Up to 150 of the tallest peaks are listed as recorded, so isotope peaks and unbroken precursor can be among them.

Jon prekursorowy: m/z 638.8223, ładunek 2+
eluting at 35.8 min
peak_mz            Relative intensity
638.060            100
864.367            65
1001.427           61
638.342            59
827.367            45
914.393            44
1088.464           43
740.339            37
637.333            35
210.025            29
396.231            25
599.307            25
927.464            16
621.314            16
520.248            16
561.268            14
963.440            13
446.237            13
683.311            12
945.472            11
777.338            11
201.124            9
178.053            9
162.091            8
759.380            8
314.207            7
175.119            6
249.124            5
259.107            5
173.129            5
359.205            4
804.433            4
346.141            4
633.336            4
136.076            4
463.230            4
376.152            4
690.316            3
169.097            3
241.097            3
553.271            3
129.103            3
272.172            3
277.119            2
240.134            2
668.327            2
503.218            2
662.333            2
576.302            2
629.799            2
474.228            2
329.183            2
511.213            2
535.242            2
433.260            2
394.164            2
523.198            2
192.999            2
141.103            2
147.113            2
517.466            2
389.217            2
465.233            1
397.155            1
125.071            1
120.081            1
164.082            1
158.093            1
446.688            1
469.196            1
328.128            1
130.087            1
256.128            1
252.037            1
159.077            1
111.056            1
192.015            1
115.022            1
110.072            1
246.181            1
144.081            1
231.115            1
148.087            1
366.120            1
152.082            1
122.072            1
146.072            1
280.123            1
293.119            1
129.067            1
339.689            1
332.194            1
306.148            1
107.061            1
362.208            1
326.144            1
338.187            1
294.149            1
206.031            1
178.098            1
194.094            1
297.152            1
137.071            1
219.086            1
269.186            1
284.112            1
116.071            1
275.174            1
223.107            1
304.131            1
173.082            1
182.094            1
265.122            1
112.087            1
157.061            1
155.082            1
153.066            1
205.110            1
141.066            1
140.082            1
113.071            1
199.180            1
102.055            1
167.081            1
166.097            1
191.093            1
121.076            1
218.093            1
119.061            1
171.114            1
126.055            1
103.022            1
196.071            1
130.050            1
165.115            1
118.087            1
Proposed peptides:
* SLLVSSEN(deam)GGGQK (confident, 99%)
Intensity explained: 17%
Backbone bonds with an ion: 11 of 12
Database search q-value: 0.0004
Source protein: Uncharacterized protein (CHLRE_02g106300v5, A0A2K3E2N9)
Residues: 209-221
Order taken from the database: S1-L2
Ion assignments:
y9	864.367
y6	561.268
y10	963.440
y5	446.237
y8	777.338
b2	201.124
b3	314.207
a2	173.129
y7	690.316
y1-H2O	129.103
y1	147.113
y4	389.217
y1-NH3	130.087
y3	332.194
y2	275.174
E immonium	102.055

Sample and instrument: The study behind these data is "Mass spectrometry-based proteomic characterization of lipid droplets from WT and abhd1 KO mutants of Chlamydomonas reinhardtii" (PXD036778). The sample was sourced from Chlamydomonas reinhardtii. The sample: material: isolated lipid droplets; treatment: nitrogen starvation; genotype: wild type. The peptides come from proteins digested with trypsin. The instrument was Q Exactive HF.